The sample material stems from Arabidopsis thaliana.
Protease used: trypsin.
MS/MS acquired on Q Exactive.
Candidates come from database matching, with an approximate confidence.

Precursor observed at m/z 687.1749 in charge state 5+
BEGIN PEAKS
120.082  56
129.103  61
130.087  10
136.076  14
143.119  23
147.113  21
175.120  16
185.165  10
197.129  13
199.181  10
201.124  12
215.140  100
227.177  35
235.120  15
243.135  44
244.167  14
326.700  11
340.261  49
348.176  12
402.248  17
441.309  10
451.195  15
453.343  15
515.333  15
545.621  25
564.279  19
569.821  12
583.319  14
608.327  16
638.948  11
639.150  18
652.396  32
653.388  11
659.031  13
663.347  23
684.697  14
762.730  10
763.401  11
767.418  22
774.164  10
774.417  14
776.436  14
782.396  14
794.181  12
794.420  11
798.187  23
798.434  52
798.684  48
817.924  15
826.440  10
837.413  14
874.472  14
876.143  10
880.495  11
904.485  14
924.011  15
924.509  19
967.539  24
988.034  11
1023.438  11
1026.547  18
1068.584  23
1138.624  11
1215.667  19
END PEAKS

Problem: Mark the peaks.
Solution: 175.120 (y1), 402.248 (y3), 515.333 (y4), 652.396 (y5), 326.700 (y5²⁺), 767.418 (y6), 880.495 (y7), 967.539 (y8), 1068.584 (y9), 1215.667 (y10), 608.327 (y10²⁺), 904.485 (y15²⁺), 1026.547 (y17²⁺), 684.697 (y17³⁺), 762.730 (y19³⁺), 876.143 (y22³⁺), 243.135 (b2), 663.347 (y11-H2O²⁺), 215.140 (a2), 451.195 (int PSEH), 564.279 (int PSEHL), 120.082 (immonium F)

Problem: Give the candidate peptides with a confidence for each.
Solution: LEPSEHLVIKPHPFHDLVQFTSLDHLLNR, probability 99%

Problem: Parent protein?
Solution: Glucuronokinase 1 (GLCAK1, Q93ZC9), residues 53 to 81; it is shared, with other genes numbering 3.